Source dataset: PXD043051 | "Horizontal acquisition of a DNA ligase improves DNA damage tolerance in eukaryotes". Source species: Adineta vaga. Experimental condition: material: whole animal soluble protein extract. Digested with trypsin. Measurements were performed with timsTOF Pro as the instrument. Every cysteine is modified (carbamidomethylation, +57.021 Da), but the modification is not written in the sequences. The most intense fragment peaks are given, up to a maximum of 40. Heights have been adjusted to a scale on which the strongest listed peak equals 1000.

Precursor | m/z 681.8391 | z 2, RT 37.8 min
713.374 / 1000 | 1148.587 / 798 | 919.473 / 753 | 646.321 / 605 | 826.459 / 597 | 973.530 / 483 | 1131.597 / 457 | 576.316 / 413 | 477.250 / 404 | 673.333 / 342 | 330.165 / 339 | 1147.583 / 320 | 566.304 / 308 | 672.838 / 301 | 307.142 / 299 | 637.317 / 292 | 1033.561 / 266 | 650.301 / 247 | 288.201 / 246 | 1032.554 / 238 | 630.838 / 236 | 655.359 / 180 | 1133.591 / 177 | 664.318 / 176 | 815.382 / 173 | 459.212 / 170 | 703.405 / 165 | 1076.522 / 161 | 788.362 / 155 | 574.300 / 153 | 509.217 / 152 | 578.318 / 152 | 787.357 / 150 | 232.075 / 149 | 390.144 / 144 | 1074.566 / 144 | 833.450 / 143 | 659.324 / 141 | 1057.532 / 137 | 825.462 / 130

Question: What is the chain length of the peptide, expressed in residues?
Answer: Number of residues: 12.

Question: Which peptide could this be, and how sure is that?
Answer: ACGTFLHVGICK, 0.99

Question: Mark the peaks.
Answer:
b(2) 232.075
y(2) 307.142
b(4) 390.144
y(4) 477.250
y(10)++ 566.304
y(5) 576.316
y(11)-H2O++ 637.317
y(11)++ 646.321
b(6) 650.301
parent-H2O++ 672.838
y(6) 713.374
b(7) 787.357
y(7) 826.459
y(8) 973.530
y(9) 1074.566
y(10) 1131.597

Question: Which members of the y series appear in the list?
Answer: y2, y4, y5, y6, y7, y8, y9, y10 and y11.

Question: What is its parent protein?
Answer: Ig-like domain-containing protein (EDS130_LOCUS24689, A0A814VRE0, Adineta ricciae), residues 270 to 281; the same sequence is also encoded elsewhere (other genes: 1).

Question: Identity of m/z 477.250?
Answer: The ion observed at m/z 477.250 is y(4). It represents the last 4 residues (GICK), charge 1+.